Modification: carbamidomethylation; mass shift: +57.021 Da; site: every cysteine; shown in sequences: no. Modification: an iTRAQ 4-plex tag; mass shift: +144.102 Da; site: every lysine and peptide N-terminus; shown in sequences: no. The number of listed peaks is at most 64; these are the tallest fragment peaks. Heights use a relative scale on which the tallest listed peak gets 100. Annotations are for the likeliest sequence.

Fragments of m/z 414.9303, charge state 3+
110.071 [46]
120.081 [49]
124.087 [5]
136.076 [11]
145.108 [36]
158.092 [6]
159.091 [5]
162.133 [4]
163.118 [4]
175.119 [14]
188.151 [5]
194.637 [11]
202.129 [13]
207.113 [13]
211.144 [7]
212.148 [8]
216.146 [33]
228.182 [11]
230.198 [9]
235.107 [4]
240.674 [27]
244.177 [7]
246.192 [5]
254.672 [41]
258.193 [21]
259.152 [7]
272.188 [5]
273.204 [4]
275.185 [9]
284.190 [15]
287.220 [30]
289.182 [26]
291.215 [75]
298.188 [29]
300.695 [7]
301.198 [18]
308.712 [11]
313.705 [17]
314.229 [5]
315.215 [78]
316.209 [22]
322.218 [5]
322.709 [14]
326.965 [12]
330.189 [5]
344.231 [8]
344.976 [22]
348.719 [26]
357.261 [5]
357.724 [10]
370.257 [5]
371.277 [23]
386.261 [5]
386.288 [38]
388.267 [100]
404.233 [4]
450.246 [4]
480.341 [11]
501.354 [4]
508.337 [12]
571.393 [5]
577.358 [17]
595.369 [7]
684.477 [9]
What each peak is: 291.215 [y1 +K]; 388.267 [y2 +P]; 194.637 [y2++]; 501.354 [y3 +L]; 258.193 [b1 +L]; 371.277 [b2 +L]; 508.337 [b3 +H]; 254.672 [b3++]; 595.369 [b4 +S]; 298.188 [b4++]; 273.204 [y1-H2O]; 370.257 [y2-H2O]; 577.358 [b4-H2O]; 289.182 [b4-H2O++]; 230.198 [a1]; 480.341 [a3]; 207.113 [internal SF-CO]; 211.144 [internal LP]; 235.107 [internal SF]; 110.071 [immonium H]; 120.081 [immonium F]; 145.108 [intact tag]
Candidate peptides:
1. LLHSFLPK, probability 99%
Modified residues: only the fixed ones; Calculated monoisotopic mass: 1241.7740 Da; Share of listed intensity explained: 50%; Order taken from the database: none

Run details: The specimen is from Mus musculus. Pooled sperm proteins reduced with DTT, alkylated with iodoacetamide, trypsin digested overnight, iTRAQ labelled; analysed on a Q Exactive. Experimental condition: material: sperm; itraq mix: Cmtm4 knockout and wild type. Protease: trypsin. Measurements were performed with Q Exactive as the instrument.